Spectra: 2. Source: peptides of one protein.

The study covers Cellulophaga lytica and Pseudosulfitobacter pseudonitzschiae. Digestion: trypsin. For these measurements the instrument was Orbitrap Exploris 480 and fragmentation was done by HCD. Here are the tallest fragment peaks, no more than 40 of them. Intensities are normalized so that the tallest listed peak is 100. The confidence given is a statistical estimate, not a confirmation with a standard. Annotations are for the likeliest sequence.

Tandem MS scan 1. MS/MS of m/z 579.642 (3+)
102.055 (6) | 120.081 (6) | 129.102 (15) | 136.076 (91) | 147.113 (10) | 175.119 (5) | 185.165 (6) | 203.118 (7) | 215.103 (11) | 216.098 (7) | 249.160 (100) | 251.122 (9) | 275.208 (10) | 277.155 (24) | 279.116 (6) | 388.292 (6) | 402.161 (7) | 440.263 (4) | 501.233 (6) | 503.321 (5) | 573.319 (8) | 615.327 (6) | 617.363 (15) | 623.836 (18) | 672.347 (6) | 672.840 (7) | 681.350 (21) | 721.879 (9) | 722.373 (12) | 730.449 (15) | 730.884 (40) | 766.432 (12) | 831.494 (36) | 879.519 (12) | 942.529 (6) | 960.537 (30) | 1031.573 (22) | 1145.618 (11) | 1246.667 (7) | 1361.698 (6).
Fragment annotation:
147.113  y1+ +K
275.208  y2+ +K
388.292  y3+ +I
503.321  y4+ +D
617.363  y5+ +N
730.449  y6+ +L
831.494  y7+ +T
960.537  y8+ +E
1031.573  y9+ +A
1145.618  y10+ +N
1246.667  y11+ +T
623.836  y11++
1361.698  y12+ +D
681.350  y12++
730.884  y13++ +V
277.155  b2+ +YI
129.102  y1-H2O+
942.529  y8-H2O+
615.327  y11-NH3++
672.347  y12-H2O++
672.840  y12-NH3++
721.879  y13-H2O++
722.373  y13-NH3++
249.160  a2+
215.103  internal VD
216.098  internal TN
402.161  internal DTNA
102.055  imm(E)
136.076  imm(Y)
Matches:
1. YIVDTNAETLNDIKK | secure

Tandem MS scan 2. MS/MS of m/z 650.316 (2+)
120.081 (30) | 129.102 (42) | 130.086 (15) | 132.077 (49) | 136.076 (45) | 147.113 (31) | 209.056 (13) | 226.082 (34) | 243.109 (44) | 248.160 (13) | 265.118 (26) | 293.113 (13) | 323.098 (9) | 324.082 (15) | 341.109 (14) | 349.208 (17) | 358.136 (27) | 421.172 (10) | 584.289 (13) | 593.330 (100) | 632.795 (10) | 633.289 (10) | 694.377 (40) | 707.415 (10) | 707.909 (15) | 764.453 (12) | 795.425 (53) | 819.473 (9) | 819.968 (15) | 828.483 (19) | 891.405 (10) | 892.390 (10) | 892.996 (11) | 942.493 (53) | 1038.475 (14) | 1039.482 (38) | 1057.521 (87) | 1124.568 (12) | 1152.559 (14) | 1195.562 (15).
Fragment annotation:
147.113  y1+ +K
248.160  y2+ +T
349.208  y3+ +T
593.330  y5+ +PF
694.377  y6+ +T
795.425  y7+ +T
942.493  y8+ +F
1057.521  y9+ +D
243.109  b2+ +NQ
358.136  b3+ +D
129.102  y1-H2O+
130.086  y1-NH3+
584.289  y10-H2O++
226.082  b2-NH3+
341.109  b3-NH3+
120.081  imm(F)
Matches:
1. NQDFTTPFTTK | secure

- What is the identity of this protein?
  UPF0246 protein Celly_0562 (Celly_0562, F0RAK4, Cellulophaga lytica).

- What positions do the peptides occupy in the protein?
  NQDFTTPFTTK (64-74), YIVDTNAETLNDIKK (216-230).

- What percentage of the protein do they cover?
  Sequence coverage: 26/253 residues, 10%.